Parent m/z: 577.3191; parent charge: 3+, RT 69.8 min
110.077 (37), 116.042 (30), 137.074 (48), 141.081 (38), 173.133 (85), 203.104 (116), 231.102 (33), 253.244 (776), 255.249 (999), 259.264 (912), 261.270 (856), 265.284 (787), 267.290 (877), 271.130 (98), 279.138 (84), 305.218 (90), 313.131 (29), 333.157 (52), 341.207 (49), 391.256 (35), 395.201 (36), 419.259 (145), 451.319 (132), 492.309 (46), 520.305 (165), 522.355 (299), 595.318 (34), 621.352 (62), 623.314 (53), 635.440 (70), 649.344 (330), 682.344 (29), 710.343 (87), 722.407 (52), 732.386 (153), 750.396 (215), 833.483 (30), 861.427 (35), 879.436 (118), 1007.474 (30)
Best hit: (tmtpro)-NTETEESLAK(tmtpro) (confidence 0.99)
Formula: C61[13C]14H126N14[15N]4O27 | Calculated mass: 1728.9391 Da | Precursor mass error: -2.1 ppm | Intensity explained: 22% | Cleavages seen: 8 of 9 | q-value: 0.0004 | Neutral mass: 1728.935 Da | Order taken from the database: E6-S7
Ions assigned: 391.26 = a1 | 419.26 = b1 | 451.32 = y1 | 492.31 = a2 | 520.31 = b2 | 522.36 = y2 | 621.35 = a3 | 635.44 = y3 | 649.34 = b3 | 732.39 = b4-H2O | 750.40 = b4 | 861.43 = b5-H2O | 879.44 = b5

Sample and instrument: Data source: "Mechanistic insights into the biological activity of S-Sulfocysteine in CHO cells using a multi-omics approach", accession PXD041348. Taxon: Cricetulus griseus. Sample conditions: run type: fraction series; strain: CHO-K1 GS; material: cells; extract: tryptic peptides, high pH reversed-phase fraction; fraction: fraction 1. Cleaved with trypsin. The instrument used was timsTOF Pro.